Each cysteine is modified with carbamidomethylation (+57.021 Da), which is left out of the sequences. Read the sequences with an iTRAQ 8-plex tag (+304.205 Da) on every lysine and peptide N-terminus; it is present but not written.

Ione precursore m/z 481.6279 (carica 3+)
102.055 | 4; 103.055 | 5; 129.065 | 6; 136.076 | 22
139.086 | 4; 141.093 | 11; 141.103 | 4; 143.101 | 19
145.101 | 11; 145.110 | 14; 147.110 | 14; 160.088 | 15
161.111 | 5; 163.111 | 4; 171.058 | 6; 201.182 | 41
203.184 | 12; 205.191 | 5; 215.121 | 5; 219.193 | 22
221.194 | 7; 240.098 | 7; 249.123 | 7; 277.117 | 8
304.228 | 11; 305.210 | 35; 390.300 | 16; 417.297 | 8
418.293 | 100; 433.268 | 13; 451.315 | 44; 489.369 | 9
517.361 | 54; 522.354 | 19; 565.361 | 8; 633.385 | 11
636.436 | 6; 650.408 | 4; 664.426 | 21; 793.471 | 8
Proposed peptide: LVFEQAK, confident, 99%
Modified residues: only the fixed ones; Formula: C53[13C]14H111N15[15N]2O17; Calculated mass: 1441.8754 Da; Explained intensity: 55%; Protein: Protein Niban 2 (Niban2, Q8R1F1); Residues: 278-284; Organism: Mus musculus; Order taken from the database: none
Fragment matches:
  102.055 imm. E
  249.123 internal FE-CO
  277.117 internal FE
  305.210 intact tag
  390.300 a(1)
  418.293 b(1)
  451.315 y(1)
  489.369 a(2)
  517.361 b(2)
  522.354 y(2)
  633.385 y(3)-NH3
  636.436 a(3)
  650.408 y(3)
  664.426 b(3)
  793.471 b(4)

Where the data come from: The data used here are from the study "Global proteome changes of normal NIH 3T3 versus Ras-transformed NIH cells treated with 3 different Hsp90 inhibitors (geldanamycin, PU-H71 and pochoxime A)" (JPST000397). The sample material stems from Mus musculus. Protease for the digest: trypsin. Instrument used: TripleTOF 5600.